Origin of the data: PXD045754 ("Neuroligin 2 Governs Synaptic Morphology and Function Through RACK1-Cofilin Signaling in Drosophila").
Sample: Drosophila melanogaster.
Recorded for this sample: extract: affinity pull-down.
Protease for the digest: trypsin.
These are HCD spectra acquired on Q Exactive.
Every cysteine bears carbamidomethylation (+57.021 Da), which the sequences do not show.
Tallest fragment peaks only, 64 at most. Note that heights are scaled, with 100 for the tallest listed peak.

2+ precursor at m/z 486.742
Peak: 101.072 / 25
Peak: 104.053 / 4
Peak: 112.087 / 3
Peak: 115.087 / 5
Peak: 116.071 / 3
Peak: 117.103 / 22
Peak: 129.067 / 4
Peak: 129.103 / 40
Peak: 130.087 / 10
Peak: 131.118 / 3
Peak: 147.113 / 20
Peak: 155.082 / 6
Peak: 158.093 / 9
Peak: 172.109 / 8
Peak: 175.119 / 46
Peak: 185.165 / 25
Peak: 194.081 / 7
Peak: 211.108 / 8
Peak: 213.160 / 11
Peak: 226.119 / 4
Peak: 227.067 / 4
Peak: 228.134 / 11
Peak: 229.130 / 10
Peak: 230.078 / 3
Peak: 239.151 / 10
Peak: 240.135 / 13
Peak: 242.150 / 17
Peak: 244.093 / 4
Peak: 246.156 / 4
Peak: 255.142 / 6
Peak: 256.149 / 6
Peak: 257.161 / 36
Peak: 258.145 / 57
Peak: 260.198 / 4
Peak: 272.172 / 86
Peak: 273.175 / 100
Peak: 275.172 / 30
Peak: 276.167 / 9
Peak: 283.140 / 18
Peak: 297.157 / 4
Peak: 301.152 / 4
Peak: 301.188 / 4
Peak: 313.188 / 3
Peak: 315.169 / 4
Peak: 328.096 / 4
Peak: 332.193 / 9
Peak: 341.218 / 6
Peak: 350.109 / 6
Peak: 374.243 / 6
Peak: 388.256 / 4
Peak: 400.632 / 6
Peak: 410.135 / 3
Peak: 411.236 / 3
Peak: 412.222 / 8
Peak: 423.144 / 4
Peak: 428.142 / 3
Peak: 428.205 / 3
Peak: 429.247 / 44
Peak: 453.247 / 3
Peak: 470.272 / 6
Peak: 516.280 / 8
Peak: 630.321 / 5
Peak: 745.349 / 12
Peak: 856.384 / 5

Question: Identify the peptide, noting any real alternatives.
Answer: VQDNSPGQK (confidence 0.99)

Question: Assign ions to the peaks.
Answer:
- 147.113: y(1)
- 275.172: y(2)
- 332.193: y(3)
- 429.247: y(4)
- 516.280: y(5)
- 630.321: y(6)
- 745.349: y(7)
- 228.134: b(2)
- 129.103: y(1)-H2O
- 130.087: y(1)-NH3
- 257.161: y(2)-H2O
- 258.145: y(2)-NH3
- 411.236: y(4)-H2O
- 412.222: y(4)-NH3
- 856.384: y(8)-NH3
- 428.205: y(8)-H2O++
- 211.108: b(2)-NH3
- 315.169: a(3)
- 283.140: internal-PGQ
- 101.072: imm Q

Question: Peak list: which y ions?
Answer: y1, y2, y3, y4, y5, y6 and y7.